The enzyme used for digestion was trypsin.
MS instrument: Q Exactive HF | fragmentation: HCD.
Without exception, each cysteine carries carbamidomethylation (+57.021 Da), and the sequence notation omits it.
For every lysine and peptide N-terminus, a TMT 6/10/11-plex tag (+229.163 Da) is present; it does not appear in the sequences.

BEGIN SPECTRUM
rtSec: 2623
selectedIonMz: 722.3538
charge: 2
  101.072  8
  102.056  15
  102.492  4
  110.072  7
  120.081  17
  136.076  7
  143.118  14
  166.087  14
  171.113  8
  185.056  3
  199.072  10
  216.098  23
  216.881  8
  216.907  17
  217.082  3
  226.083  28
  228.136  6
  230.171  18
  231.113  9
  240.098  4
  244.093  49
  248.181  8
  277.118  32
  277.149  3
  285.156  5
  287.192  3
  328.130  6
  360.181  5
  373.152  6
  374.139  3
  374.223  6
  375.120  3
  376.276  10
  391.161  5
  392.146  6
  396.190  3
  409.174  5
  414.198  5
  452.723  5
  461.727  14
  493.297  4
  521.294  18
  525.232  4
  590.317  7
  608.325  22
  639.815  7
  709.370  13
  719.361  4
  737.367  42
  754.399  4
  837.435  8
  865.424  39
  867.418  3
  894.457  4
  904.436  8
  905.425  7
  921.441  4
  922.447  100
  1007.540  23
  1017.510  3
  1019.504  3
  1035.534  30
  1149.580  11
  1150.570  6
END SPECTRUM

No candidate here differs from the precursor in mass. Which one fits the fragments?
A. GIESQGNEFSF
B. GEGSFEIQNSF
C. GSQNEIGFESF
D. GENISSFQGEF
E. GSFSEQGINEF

Answer: E

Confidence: confident
Annotated peaks: y1 = 166.09; y3 = 409.17; b1 = 287.19; b2 = 374.22; b3 = 521.29; b4 = 608.33; b5 = 737.37; b6 = 865.42; b7 = 922.45; b8 = 1035.53; b9 = 1149.58; y2-18 = 277.12; y3-18 = 391.16; y3-17 = 392.15; b4-18 = 590.32; b5-18 = 719.36; b7-18 = 904.44; b7-17 = 905.43; b8-18 = 1017.51; a3 = 493.30; a5 = 709.37; a6 = 837.44; a7 = 894.46; a8 = 1007.54; GI-28 internal = 143.12; GI internal = 171.11; SE-18 internal = 199.07; NE-28 internal = 216.10; SE internal = 217.08; NE-18 internal = 226.08; IN internal = 228.14; NE internal = 244.09; GIN internal = 285.16; GINE internal = 414.20; imm(Q) = 101.07; imm(E) = 102.06; imm(F) = 120.08; cleaved tag = 230.17